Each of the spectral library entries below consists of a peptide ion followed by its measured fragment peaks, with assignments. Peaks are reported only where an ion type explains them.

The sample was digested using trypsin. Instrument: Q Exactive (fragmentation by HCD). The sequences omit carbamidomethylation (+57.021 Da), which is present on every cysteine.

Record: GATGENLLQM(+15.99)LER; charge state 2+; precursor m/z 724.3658
(101.071 292) (a2);(129.066 244) (b2);(175.119 712) (y1);
(212.103 200) (b3-H2O);(230.114 241) (b3);(269.123 277) (b4-H2O);
(270.108 135) (internal TGE-H2O);(287.135 138) (b4);(288.118 185) (internal TGE);
(301.114 152) (internal GEN);(304.161 383) (y2);(398.165 177) (b5-H2O);
(402.162 119) (internal TGEN);(414.200 100) (internal GENL);(417.245 300) (y3);
(500.281 319) (y4-CH4SO);(513.194 150) (b6-NH3);(564.283 364) (y4);
(628.339 701) (y5-CH4SO);(674.328 105) (y5-H2O);(675.310 118) (y5-NH3);
(692.338 827) (y5);(741.425 832) (y6-CH4SO);(805.421 999) (y6);
(854.507 346) (y7-CH4SO);(918.507 271) (y7);(968.557 415) (y8-CH4SO);
(1032.548 290) (y8);(1154.613 98) (y10-CH4SO)
Confidence: 99%

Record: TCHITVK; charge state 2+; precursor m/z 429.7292
(110.071 561) (imm H);(129.102 999) (y1-H2O);(130.086 718) (y1-NH3);
(147.112 832) (y1);(246.180 120) (y2);(262.085 65) (b2);
(329.217 69) (y3-H2O);(347.228 231) (y3);(352.194 137) (internal HIT);
(370.696 72) (y6-NH3^2);(379.203 92) (y6^2);(381.132 77) (b3-H2O);
(399.143 198) (b3);(411.181 79) (internal CHI);(460.310 105) (y4);
(512.225 85) (b4);(595.261 131) (b5-H2O);(597.367 231) (y5);
(613.282 69) (b5);(757.391 88) (y6)
Confidence: 99%

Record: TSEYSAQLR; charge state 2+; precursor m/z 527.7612
(101.071 130) (imm Q);(102.055 368) (imm E);(136.075 454) (imm Y);
(158.092 111) (y1-NH3);(161.091 640) (a2);(171.076 768) (b2-H2O);
(175.118 438) (y1);(189.086 643) (b2);(287.135 109) (internal SAQ);
(288.201 180) (y2);(300.118 364) (b3-H2O);(416.259 186) (y3);
(487.297 336) (y4);(574.327 938) (y5);(737.391 999) (y6);
(848.422 140) (y7-H2O);(866.431 522) (y7);(953.462 157) (y8)
Confidence: 99%

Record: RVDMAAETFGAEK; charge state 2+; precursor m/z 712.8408
(102.055 163) (imm E);(120.081 929) (imm F);(129.066 175) (internal GA);
(129.102 999) (y1-H2O);(130.086 689) (y1-NH3);(143.081 92) (internal AA);
(147.112 842) (y1);(205.097 159) (internal FG);(258.144 481) (y2-H2O);
(276.156 263) (y2);(371.201 496) (b3);(404.214 378) (y4);
(428.703 178) (b8-H2O^2);(437.707 143) (b8^2);(502.241 255) (b4);
(539.746 94) (b10^2);(551.282 117) (y5);(573.278 129) (b5);
(644.317 316) (b6);(652.327 125) (y6);(703.840 204) (p-H2O^2);
(704.336 274) (p-NH3^2);(773.352 362) (b7);(856.393 145) (b8-H2O);
(874.407 329) (b8);(1054.494 91) (y10);(1078.488 313) (b10);
(1121.529 214) (a11);(1149.524 235) (b11);(1251.572 89) (y12-NH3);
(1278.580 312) (b12)
Confidence: 99%

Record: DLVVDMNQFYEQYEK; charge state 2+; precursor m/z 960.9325
(101.071 26) (imm Q);(104.053 35) (imm M);(120.081 69) (imm F);
(129.102 79) (y1-H2O);(130.086 72) (y1-NH3);(136.075 106) (imm Y);
(147.112 96) (y1);(171.148 68) (internal VV-CO);(199.143 52) (internal VV);
(201.122 623) (a2);(215.102 32) (internal VD);(219.078 29) (internal DM-CO);
(229.117 999) (b2);(243.108 45) (internal NQ);(246.090 21) (internal MN);
(247.074 24) (internal DM);(258.145 62) (y2-H2O);(276.155 44) (y2);
(293.111 31) (internal YE);(314.169 83) (internal VVD);(328.185 394) (b3);
(361.115 27) (internal DMN);(403.158 21) (internal YEQ-H2O);(421.170 29) (internal YEQ);
(427.249 22) (b4);(439.216 93) (y3);(542.282 27) (b5);
(549.266 24) (y4-H2O);(550.246 46) (y4-NH3);(567.271 43) (y4);
(678.308 22) (y5-H2O);(696.311 52) (y5);(859.384 83) (y6);
(1006.431 47) (y7);(1134.497 24) (y8);(1494.587 18) (y11)
Confidence: 99%